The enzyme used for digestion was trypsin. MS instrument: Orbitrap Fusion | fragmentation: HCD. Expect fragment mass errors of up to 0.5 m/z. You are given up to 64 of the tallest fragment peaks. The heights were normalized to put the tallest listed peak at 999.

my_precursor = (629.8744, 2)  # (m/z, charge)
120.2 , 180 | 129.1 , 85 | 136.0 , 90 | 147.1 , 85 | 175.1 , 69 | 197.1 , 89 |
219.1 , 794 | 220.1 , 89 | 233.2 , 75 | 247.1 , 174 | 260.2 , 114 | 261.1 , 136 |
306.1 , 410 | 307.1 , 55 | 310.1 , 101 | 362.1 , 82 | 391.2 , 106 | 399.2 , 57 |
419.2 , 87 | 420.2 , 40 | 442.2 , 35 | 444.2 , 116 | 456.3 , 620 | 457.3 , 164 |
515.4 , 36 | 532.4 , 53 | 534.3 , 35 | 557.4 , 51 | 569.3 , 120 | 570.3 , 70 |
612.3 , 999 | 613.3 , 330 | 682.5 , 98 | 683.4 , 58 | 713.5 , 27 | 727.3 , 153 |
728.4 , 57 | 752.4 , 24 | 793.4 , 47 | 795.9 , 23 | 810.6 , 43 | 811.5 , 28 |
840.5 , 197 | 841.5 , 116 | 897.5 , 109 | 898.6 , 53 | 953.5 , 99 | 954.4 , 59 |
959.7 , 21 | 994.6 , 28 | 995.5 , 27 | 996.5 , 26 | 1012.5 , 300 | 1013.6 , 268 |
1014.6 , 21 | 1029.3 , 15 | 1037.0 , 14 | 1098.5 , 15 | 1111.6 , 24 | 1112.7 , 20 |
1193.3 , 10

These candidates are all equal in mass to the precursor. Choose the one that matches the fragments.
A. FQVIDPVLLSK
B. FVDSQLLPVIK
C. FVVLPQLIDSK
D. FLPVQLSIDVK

Answer: B

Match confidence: 0.99
Fragment annotation: 219.1: a2, 456.3: y4, 1012.5: y9, 247.1: b2, 457.3: y4+i, 569.3: y5, 260.2: y2, 897.5: y8, 682.5: y6, 129.1: y1-H2O, 147.1: y1, 362.1: b3, 898.6: y8+i, 793.4: y7-NH3, 810.6: y7, 811.5: y7+i, 994.6: y9-H2O, 1111.6: y10